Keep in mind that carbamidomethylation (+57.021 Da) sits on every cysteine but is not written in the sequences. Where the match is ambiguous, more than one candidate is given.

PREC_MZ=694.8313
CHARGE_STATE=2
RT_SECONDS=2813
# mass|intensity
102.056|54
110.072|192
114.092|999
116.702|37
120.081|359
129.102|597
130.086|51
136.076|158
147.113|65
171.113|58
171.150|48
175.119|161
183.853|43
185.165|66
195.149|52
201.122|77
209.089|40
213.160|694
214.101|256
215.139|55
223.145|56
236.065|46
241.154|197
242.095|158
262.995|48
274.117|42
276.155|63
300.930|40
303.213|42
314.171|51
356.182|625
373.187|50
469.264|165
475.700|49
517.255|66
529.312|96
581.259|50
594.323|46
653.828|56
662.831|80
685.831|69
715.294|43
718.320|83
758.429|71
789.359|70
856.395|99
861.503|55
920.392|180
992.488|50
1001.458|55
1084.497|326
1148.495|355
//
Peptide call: (ac)-VVDLMAHM(ox)ASKE - favoured, 80%; alternatively other - outside chance, 20%
Precursor neutral mass: 1387.648 Da
Peak labels: imm E (102.056), imm H (110.072), a1 (114.092), a2 (213.160), b2-18 (223.145), b2 (241.154), y2 (276.155), b3 (356.182), b4 (469.264), y5 (581.259), precursor-64^2 (662.831), precursor-18^2 (685.831), y6 (718.320), y7 (789.359), y8-64 (856.395), y8 (920.392), y10 (1148.495)

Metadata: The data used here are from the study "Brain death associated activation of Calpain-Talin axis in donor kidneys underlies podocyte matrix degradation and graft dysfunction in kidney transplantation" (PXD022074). Source species: Homo sapiens. The sample: run type: fraction series; material: kidney cortex biopsy, pooled; fraction: gel slice 16. The peptides come from proteins digested with trypsin. The instrument was Q Exactive HF.